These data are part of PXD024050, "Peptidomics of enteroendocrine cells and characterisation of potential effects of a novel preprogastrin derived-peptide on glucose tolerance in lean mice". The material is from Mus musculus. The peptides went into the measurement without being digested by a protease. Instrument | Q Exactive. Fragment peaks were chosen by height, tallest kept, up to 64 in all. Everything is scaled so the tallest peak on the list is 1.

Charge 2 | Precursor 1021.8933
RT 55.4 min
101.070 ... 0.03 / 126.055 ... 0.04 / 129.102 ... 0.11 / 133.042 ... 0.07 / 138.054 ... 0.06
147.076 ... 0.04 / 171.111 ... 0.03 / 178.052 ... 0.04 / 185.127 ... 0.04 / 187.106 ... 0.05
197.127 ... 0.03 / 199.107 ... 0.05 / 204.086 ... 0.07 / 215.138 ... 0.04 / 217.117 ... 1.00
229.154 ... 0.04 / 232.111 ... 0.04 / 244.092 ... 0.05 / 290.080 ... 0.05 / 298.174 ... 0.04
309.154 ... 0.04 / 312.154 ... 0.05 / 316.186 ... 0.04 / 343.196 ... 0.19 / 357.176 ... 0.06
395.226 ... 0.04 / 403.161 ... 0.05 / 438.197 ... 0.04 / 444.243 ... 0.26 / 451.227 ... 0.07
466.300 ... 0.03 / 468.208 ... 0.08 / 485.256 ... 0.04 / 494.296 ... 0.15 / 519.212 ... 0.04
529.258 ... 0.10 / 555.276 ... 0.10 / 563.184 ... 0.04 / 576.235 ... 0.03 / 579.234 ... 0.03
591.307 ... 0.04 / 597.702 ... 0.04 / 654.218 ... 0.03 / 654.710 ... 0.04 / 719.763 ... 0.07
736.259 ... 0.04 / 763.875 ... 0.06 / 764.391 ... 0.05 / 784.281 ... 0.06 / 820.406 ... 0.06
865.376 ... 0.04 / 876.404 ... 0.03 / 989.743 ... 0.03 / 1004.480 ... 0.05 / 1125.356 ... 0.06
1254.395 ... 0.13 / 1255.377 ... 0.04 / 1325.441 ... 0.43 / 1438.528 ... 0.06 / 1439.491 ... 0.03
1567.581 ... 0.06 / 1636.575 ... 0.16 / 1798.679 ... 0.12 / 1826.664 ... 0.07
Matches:
* MRC(cam)AGC(cam)C(cam)NDEALEC(cam)VPT - secure, 99%
PTMs: carbamidomethylation on C3, carbamidomethylation on C6, carbamidomethylation on C7 and carbamidomethylation on C14 | Elemental formula: C77H127N25O30S5 | Error: -3.1 ppm | Matched intensity: 51% | Bonds covered: 10 of 16 | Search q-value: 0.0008 | Order not shown by the fragments: M1-A4, C7-D9, P16-T17
Labelled peaks: immonium C(cam) at 133.04, internal-AL at 185.13, internal-VP at 197.13, y2-H2O at 199.11, y2 at 217.12, internal-EC(cam) at 290.08, y3-H2O at 298.17, y3 at 316.19, internal-LEC(cam) at 403.16, b4 at 519.21, b9²⁺ at 563.18, b5 at 576.24, b11-H2O²⁺ at 654.22, b11-NH3²⁺ at 654.71, b12²⁺ at 719.76, b6 at 736.26, b13²⁺ at 784.28, b9 at 1125.36, b10 at 1254.40, b11 at 1325.44, b12 at 1438.53, b13 at 1567.58, a15 at 1798.68, b15 at 1826.66